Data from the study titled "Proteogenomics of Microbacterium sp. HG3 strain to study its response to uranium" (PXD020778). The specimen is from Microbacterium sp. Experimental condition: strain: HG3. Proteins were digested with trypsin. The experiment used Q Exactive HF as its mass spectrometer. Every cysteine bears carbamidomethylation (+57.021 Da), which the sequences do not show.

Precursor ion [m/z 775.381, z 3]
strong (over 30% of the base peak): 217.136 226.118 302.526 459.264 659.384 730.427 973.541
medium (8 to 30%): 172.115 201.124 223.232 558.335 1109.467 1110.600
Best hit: MSAFDELSLDLESGVATVGAGVR
How sure: high, 90%
PTMs: none; Calculated mass: 2323.1366 Da; Matched intensity: 54%; Backbone bonds with an ion: 6 of 22; Observed mass: 2323.121 Da; Residues the ladder does not order: M1-D10, L11-E12, S13-V15, G19-R23
Explained peaks:
459.264 → y5+
558.335 → y6+
659.384 → y7+
730.427 → y8+
973.541 → y11+
1109.467 → b10+
201.124 → LS internal